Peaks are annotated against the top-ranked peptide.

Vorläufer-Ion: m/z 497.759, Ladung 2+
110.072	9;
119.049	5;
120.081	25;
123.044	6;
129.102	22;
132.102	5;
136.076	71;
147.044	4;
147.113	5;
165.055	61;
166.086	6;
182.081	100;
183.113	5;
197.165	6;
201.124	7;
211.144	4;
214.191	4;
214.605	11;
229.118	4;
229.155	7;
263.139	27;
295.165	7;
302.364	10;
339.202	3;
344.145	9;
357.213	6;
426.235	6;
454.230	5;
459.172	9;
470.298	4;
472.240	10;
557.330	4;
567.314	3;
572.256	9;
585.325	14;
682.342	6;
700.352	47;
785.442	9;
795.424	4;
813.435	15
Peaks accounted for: Imm-Y = 136.076, y1+ = 182.081, int(LD-CO) = 201.124, a2+ = 214.191, int(LD) = 229.118, y2+ = 295.165, b3-H2O+ = 339.202, int(LDD) = 344.145, b3+ = 357.213, b4-H2O+ = 454.230, int(DDLD) = 459.172, b4+ = 472.240, a5+ = 557.330, b5-H2O+ = 567.314, b5+ = 585.325, b6-H2O+ = 682.342, b6+ = 700.352, a7+ = 785.442, b7-H2O+ = 795.424, b7+ = 813.435
Possible identities:
- KLDDLDLY (secure)
Calculated mass: 993.5019 Da
Termini: one end was not made by the enzyme
Residues the ladder does not order: K1-D3

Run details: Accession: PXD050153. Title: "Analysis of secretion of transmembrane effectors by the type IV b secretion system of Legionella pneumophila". Sample species: Legionella pneumophila. Enzyme: trypsin. Data were collected with HCD fragmentation on Q Exactive.